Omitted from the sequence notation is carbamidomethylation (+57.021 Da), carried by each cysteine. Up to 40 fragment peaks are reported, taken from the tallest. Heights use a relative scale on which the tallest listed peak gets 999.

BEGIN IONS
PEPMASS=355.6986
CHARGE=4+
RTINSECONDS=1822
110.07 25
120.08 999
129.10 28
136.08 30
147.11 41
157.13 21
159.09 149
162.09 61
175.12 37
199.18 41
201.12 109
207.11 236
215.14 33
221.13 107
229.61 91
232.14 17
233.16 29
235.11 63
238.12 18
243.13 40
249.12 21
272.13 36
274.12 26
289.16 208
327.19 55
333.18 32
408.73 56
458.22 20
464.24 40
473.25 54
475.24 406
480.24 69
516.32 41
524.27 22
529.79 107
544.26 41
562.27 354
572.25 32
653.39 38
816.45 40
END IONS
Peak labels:
147.11	y(1) +K
516.32	y(4) +NRV
653.39	y(5) +H
327.19	y(5)^2
816.45	y(6) +Y
408.73	y(6)^2
473.25	y(7)^2 +E
529.79	y(8)^2 +L
249.12	b(2) +TF
129.10	y(1)-H2O
464.24	y(7)-H2O^2
221.13	a(2)
215.14	int LE-CO
243.13	int LE
110.07	imm. H
120.08	imm. F
136.08	imm. Y
Likeliest peptide: TFLLEYHNRVK
Chance of being right: 99%
Modified residues: none
Formula: C66H102N18O17
Theoretical neutral mass: 1418.7670 Da
Cleavages seen: 7 of 10
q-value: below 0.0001
Residues whose order the peaks leave open: T1-F2, N8-V10

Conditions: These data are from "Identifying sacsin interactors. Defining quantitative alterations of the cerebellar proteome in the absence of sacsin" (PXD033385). Species listed for the study: Homo sapiens and Mus musculus. Conditions of this sample: strain: C57BL/6; material: cerebellum; genotype: wild type; extract: whole tissue lysate (8 M urea); method: Orbitrap Exploris 480. Digestion of the proteins employed trypsin. The method of fragmentation was HCD.